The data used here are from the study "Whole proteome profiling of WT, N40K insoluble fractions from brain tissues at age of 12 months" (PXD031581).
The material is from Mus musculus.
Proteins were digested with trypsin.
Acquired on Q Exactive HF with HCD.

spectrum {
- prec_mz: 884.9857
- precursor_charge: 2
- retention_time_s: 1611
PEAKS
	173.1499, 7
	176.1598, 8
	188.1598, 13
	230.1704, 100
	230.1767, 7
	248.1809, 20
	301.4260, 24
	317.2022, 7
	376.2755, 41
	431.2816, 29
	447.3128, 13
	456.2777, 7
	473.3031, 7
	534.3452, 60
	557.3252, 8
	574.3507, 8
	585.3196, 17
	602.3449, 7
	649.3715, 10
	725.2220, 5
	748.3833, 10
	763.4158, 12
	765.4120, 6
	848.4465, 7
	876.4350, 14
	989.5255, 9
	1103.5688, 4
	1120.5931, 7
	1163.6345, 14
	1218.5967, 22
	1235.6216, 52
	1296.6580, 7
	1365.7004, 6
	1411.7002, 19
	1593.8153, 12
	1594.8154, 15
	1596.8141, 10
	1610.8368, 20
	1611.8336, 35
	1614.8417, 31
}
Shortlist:
#1 (+229.16)-SREYQLNDSAK(+229.16) (confidence 99%)
PTMs: a TMT 6/10/11-plex tag on the N-terminus and a TMT 6/10/11-plex tag on K11 | Calculated mass: 1767.9521 Da | Share of listed intensity explained: 59% | Cleavages seen: 9 of 10 | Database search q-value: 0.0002 | Species: Mus musculus
Interpreted peaks: intact tag 230.1704; y3 534.3452; b8 1235.6216; y1 376.2755; b8-17 1218.5967; b3-17 585.3196; b5-17 876.4350; y2 447.3128; y5 763.4158; b4-17 748.3833; y4 649.3715; b6-17 989.5255; a3 574.3507; b1 317.2022; b2-17 456.2777; b2 473.3031; y9 1296.6580; b7 1120.5931; b3 602.3449; b4 765.4120; b7-17 1103.5688